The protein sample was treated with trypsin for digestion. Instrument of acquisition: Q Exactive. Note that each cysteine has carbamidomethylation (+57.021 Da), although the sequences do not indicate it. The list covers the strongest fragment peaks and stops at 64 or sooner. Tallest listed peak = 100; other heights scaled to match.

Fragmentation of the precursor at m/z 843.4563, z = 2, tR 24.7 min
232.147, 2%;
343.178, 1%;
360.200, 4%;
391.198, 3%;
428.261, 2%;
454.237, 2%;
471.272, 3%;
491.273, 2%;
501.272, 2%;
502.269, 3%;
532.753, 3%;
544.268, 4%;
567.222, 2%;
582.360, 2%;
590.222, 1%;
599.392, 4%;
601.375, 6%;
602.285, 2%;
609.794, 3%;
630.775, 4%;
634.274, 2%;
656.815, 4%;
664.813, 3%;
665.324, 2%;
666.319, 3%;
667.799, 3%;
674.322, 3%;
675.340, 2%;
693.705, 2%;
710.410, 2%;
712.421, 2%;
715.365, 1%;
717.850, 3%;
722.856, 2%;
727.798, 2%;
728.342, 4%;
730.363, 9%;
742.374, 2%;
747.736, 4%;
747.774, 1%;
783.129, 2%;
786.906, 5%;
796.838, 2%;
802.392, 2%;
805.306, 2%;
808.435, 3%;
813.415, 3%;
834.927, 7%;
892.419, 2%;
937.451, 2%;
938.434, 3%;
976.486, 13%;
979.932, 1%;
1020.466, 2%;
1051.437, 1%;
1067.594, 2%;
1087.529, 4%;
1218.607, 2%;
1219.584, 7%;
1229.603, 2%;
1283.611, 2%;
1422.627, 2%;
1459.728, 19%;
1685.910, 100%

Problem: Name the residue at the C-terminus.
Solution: R = arginine.

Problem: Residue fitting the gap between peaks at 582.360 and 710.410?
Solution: Gap of 128.050 observed, consistent with residue mass 128.059 for glutamine (Q).

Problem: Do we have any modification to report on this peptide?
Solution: No, there is none to report.

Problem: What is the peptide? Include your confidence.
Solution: LLIQNQDEMIKQGR (prob. 99%)

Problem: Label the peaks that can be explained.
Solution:
mz,ion
1459.728,y12
976.486,y8
730.363,y12^2
834.927,p-NH3^2
601.375,y5
786.906,y13^2
544.268,y9-NH3^2
360.200,y3
1087.529,y9-NH3
471.272,y4-NH3
502.269,int. EMIK
609.794,y10^2
664.813,y11-H2O^2
1218.607,y10
582.360,b5
937.451,b8-NH3
665.324,y11-NH3^2
710.410,b6
343.178,y3-NH3